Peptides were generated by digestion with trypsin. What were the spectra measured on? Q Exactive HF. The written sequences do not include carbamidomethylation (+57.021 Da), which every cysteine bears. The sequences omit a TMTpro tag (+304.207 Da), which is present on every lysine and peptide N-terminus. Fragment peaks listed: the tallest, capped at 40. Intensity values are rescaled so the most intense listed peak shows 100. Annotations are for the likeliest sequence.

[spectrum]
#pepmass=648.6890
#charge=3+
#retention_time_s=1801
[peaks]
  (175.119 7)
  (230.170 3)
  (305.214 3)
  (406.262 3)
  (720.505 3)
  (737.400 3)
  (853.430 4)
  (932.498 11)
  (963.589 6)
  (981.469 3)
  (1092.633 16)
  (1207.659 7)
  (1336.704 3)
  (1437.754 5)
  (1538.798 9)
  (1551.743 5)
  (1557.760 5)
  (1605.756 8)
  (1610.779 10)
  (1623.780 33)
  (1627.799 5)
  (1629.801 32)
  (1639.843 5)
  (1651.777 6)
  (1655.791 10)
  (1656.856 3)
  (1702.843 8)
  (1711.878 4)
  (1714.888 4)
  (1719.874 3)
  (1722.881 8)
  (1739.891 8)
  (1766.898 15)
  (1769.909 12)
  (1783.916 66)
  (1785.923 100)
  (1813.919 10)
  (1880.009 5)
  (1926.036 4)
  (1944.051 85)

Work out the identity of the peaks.
175.119 → y1
305.214 → cleaved tag
406.262 → b1
720.505 → y3
737.400 → b4
963.589 → y5
981.469 → b6
1092.633 → y6
1207.659 → y7
1336.704 → y8
1437.754 → y9
1538.798 → y10
1639.843 → b9-NH3
1656.856 → b9
1944.051 → precursor

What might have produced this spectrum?
TTTEDENEKLR (very high, 99%)